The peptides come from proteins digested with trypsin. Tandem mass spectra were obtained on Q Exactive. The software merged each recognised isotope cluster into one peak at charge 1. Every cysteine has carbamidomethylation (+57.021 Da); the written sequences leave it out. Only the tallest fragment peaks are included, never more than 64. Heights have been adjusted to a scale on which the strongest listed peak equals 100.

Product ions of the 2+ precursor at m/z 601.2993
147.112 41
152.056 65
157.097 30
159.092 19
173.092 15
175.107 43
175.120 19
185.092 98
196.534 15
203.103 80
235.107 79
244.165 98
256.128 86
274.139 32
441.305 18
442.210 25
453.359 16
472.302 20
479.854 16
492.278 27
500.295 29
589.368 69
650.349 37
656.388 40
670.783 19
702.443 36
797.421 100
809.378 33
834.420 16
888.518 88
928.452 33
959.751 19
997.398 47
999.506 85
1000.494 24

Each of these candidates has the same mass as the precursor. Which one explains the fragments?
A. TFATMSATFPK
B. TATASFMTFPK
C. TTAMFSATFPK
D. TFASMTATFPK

C, sequence TTAMFSATFPK. How many b and y ions does each candidate match? 4 for A, 6 for B, 9 for C and 3 for D.

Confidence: confident, 99%
Peaks accounted for: y1 = 147.112, int(TA) = 173.092, a2 = 175.107, b2-H2O = 185.092, b2 = 203.103, int(FS) = 235.107, y2 = 244.165, b3-H2O = 256.128, b3 = 274.139, y4 = 492.278, y6 = 650.349, y7 = 797.421, y8 = 928.452, y9 = 999.506